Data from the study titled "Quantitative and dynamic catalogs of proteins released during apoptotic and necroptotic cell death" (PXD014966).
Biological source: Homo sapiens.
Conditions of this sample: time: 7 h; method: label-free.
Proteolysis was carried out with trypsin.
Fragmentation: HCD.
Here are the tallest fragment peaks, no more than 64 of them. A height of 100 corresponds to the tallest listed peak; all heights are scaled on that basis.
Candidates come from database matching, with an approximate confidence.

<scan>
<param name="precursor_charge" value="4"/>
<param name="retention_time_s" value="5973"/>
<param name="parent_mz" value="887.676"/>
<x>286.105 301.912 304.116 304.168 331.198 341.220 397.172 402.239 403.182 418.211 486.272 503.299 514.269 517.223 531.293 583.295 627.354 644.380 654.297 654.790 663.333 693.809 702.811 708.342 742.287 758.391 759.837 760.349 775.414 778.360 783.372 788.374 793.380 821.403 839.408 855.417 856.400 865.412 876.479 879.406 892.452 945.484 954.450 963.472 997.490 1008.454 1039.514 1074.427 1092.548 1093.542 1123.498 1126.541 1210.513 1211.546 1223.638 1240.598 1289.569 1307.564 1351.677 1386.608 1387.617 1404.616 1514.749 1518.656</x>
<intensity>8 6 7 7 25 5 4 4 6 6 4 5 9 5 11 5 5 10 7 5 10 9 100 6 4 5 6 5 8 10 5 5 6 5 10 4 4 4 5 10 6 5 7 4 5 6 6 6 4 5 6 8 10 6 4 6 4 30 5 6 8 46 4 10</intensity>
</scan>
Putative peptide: GFVNILMTSFLQYISSEVNPPSDETDSSSAPSK (99%)
Modified residues: none
Theoretical neutral mass: 3546.6712 Da
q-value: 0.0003
Organism: Homo sapiens
Fragment ions: 286.105 -> internal SSE-H2O, 304.116 -> internal SSE, 304.168 -> b3+, 331.198 -> y3+, 341.220 -> internal NIL, 397.172 -> internal PPSD, 402.239 -> y4+, 403.182 -> internal SSEV, 418.211 -> b4+, 503.299 -> a5+, 514.269 -> b5-NH3+, 531.293 -> b5+, 627.354 -> b6-NH3+, 644.380 -> b6+, 663.333 -> y7+, 693.809 -> y14-H2O++, 702.811 -> y14++, 758.391 -> b7-NH3+, 759.837 -> y15++, 760.349 -> y8-H2O+, 775.414 -> b7+, 778.360 -> y8+, 876.479 -> b8+, 879.406 -> y9+, 945.484 -> b9-H2O+, 1008.454 -> y10+, 1092.548 -> b10-H2O+, 1093.542 -> b10-NH3+, 1210.513 -> y12+, 1223.638 -> b11+, 1289.569 -> y13-H2O+, 1307.564 -> y13+, 1386.608 -> y14-H2O+, 1387.617 -> y14-H2O+ M+1, 1404.616 -> y14+, 1518.656 -> y15+